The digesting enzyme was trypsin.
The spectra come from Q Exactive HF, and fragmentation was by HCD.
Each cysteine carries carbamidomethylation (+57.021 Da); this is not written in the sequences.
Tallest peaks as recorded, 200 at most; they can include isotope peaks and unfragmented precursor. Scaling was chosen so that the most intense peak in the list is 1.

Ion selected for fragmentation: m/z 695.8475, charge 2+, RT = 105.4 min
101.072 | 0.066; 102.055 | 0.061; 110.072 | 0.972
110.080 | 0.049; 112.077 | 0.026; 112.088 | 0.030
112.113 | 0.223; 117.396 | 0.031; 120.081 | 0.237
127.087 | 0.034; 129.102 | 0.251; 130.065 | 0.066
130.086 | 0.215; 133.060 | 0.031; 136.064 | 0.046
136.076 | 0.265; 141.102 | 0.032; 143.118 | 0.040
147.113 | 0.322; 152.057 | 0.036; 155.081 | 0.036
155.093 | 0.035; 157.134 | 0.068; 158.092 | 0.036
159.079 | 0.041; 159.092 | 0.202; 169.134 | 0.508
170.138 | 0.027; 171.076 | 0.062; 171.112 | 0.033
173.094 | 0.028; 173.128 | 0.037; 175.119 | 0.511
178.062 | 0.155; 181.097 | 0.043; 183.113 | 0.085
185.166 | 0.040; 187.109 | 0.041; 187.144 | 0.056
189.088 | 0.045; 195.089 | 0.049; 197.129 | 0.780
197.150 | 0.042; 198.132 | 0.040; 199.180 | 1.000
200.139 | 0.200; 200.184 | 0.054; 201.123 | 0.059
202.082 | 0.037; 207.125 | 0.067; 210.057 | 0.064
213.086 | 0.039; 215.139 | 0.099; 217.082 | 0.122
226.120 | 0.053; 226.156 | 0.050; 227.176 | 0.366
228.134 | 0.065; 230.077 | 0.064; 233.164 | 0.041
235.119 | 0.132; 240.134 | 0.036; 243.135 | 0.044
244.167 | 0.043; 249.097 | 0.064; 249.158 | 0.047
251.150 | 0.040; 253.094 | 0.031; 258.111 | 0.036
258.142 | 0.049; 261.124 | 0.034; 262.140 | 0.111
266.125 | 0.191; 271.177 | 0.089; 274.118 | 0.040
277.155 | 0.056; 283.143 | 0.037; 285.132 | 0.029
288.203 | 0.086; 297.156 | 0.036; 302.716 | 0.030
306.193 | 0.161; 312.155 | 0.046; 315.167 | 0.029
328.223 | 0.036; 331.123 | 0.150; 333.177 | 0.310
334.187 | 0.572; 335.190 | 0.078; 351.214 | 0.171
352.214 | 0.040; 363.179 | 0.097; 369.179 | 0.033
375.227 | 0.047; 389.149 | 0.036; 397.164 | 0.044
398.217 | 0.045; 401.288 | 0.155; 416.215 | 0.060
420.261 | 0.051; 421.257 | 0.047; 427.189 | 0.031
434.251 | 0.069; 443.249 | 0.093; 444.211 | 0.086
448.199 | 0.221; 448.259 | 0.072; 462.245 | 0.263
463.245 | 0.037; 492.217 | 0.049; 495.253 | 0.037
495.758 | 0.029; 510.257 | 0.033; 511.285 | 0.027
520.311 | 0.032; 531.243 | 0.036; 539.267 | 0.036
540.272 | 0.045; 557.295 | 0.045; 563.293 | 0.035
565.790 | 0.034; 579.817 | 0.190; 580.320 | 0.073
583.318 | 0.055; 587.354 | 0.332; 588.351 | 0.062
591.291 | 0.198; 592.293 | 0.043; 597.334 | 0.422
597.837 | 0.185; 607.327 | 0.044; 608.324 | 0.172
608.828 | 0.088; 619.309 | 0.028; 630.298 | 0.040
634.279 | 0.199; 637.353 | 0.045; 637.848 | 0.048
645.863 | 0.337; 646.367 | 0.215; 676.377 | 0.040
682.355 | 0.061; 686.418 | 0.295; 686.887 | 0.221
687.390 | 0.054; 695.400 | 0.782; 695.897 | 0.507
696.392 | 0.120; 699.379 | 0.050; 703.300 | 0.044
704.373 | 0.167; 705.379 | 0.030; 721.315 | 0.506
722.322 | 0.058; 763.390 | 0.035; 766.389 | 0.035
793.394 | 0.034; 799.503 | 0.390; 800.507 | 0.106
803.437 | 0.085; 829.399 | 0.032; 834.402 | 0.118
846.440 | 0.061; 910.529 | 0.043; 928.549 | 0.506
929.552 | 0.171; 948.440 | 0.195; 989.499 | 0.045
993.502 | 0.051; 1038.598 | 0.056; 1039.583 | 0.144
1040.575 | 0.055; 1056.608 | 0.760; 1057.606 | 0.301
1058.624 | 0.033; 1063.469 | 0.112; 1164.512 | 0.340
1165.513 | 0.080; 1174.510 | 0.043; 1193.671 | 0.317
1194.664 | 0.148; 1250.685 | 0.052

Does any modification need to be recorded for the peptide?
No modification to report.

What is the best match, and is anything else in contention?
LLTDNISWDGEK
Estimated confidence: high, 99%

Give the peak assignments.
199.180  a2
721.315  y6
227.176  b2
1164.512  y10
147.113  y1
333.177  y3
129.102  y1-18
448.199  y4
130.086  y1-17
159.092  immonium W
634.279  y5
948.440  y8
331.123  int. TDN
834.402  y7
1063.469  y9
443.249  b4
444.211  int. LTDN
1165.513  y10 M+1
102.055  immonium E
722.322  y6 M+1
200.184  a2 M+1
258.142  y2-18
557.295  b5
540.272  b5-17
703.300  y6-18
630.298  y11-18(2+)
328.223  b3
315.167  y3-18

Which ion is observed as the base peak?
The ion a2 gives the peak at m/z 199.180; it corresponds to the first 2 residues (LL), charge 1+, minus CO.

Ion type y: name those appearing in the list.
y1, y3, y4, y5, y6, y7, y8, y9 and y10.

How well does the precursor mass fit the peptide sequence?
The mass error is +2.0 ppm, as the calculated m/z is 695.8461.

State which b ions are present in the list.
b2, b3, b4 and b5.